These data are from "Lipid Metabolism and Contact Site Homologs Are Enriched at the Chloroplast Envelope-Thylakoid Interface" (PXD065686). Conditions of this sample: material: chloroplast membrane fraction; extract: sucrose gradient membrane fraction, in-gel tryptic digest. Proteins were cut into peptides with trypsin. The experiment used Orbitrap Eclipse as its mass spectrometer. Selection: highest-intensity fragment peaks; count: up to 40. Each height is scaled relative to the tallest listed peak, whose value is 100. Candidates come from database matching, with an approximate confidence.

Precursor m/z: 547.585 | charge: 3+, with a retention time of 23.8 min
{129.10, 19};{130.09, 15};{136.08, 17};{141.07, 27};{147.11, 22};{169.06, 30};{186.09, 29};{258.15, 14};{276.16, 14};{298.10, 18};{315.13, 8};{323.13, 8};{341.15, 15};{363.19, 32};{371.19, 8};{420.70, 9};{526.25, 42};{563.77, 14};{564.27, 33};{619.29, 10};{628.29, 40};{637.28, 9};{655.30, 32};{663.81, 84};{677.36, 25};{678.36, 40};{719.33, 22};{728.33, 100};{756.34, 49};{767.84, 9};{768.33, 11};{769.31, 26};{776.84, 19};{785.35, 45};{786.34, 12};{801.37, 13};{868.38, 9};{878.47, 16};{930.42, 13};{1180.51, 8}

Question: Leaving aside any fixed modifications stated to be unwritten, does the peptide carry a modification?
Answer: Negative.

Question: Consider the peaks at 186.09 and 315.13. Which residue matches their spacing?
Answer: Gap: 129.04 | Match: glutamate (E) | Residue mass: 129.04

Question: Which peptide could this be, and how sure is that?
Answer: ANEAERDVTEYSEK, probability 0.99

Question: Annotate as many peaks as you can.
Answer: 147.11 = y1; 276.16 = y2; 363.19 = y3; 526.25 = y4; 655.30 = y5; 756.34 = y6; 563.77 = y9²⁺; 628.29 = y10²⁺; 663.81 = y11²⁺; 728.33 = y12²⁺; 785.35 = y13²⁺; 186.09 = b2; 315.13 = b3; 786.34 = b7; 129.10 = y1-H2O; 130.09 = y1-NH3; 258.15 = y2-H2O; 637.28 = y5-H2O; 619.29 = y10-H2O²⁺; 719.33 = y12-H2O²⁺; 776.84 = y13-NH3²⁺; 169.06 = b2-NH3; 298.10 = b3-NH3; 768.33 = b7-H2O; 769.31 = b7-NH3; 868.38 = b8-NH3; 136.08 = imm Y

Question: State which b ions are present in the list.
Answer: b2, b3 and b7.

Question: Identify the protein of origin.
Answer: Uncharacterized protein (KIW84_074098, A0A9D4VSV0, Pisum sativum), residues 520 to 533.